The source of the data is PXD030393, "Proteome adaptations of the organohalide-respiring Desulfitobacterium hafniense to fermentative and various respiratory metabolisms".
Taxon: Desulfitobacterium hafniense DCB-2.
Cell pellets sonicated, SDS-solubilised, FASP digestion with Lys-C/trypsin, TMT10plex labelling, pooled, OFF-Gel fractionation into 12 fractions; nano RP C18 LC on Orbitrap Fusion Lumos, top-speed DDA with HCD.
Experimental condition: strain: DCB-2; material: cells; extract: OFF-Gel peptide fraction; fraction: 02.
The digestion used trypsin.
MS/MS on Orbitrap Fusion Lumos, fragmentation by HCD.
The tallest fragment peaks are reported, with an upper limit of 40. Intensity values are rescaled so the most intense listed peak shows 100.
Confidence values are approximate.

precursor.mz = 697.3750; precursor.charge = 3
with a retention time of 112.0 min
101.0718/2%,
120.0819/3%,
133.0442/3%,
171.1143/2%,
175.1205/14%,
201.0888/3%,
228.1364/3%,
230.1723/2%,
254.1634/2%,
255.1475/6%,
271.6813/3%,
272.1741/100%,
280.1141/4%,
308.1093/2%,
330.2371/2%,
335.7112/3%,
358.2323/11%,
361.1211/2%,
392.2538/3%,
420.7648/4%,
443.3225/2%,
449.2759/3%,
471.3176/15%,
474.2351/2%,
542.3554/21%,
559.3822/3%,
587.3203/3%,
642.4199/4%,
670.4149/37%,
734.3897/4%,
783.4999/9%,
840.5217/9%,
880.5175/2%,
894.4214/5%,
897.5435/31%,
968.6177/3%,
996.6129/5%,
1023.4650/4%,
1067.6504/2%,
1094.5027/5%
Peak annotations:
175.1205 y1 +R
272.1741 y2 +P
474.2351 y4 +SD
587.3203 y5 +L
734.3897 y6 +F
894.4214 y7 +C(+57.02)
1023.4650 y8 +E
1094.5027 y9 +A
358.2323 b1 +(+229.16)-Q
471.3176 b2 +L
542.3554 b3 +A
670.4149 b4 +Q
783.4999 b5 +L
840.5217 b6 +G
897.5435 b7 +G
996.6129 b8 +V
1067.6504 b9 +A
254.1634 y2-18
255.1475 y2-17
880.5175 b7-17
330.2371 a1
443.3225 a2
642.4199 a4
968.6177 a8
171.1143 internal LG
201.0888 internal AE
228.1364 internal LGG
280.1141 internal C(+57.02)F-28
308.1093 internal C(+57.02)F
361.1211 internal AEC(+57.02)
101.0718 imm. Q
120.0819 imm. F
133.0442 imm. C(cam)
230.1723 cleaved tag
Top hit: (+229.16)-QLAQLGGVAEC(+57.02)FLSDPR
Est. probability: 99%
Mods: a TMT 6/10/11-plex tag on the N-terminus and carbamidomethylation on C11; Chemical formula: C88[13C]4H149N24[15N]O28S; Error: +9.7 ppm; Matched intensity: 94%; Bond coverage: 15 of 16; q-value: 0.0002; Source protein: Precorrin-8X methylmutase CbiC/CobH (Dhaf_1303, B8G241); Location: 86-102; Measured neutral mass: 2089.103 Da; Order taken from the database: S14-D15